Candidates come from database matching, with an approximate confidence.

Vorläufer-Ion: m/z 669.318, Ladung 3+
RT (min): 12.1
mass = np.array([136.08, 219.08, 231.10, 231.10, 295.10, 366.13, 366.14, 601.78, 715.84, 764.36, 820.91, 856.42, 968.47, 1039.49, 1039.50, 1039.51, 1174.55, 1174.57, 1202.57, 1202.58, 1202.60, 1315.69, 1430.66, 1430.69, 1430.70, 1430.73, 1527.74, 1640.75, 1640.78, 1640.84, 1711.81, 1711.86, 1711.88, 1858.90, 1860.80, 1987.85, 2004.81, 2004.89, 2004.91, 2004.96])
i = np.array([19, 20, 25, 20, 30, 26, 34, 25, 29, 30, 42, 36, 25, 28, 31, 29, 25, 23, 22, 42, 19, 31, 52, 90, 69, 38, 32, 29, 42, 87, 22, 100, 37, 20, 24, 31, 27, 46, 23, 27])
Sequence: KGSRHGSEEAYIDPIAM(+15.99)E (0.90)
Modified residues: oxidation on M17
Formula: C84H132N24O31S
Calculated mass: 2004.9211 Da
Share of listed intensity explained: 44%
Protein match: Linker for activation of T-cells family member 2 (LAT2, Q9GZY6)
Residues: 100-117
Neutral mass: 2004.932 Da
Order not shown by the fragments: K1-E9, I12-D13
Fragment matches: 1711.86 [b16]; 1430.66 [b13]; 1640.78 [b15]; 820.91 [b15^2+]; 856.42 [b16^2+]; 366.14 [y3]; 1527.74 [b14]; 295.10 [y2]; 764.36 [b14^2+]; 715.84 [b13^2+]; 1039.49 [b10]; 601.78 [b11^2+]; 968.47 [b9]; 1860.80 [y17-NH3]; 1174.57 [a11]; 1202.57 [b11]; 1858.90 [b17]; 136.08 [imm(Y)]

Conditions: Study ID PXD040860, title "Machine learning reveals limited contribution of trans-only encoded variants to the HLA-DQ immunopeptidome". Species of origin: Homo sapiens. Conditions of this sample: run type: fraction series; material: HLA-homozygous B lymphoblastoid cells; medium: RPMI with 15% fetal bovine serum and sodium pyruvate; extract: HLA-DQ-bound peptides (SPVL3 antibody affinity eluate); fraction: RP-HPLC fraction 20. Digestion enzyme: none used. The spectra were recorded on TripleTOF 5600.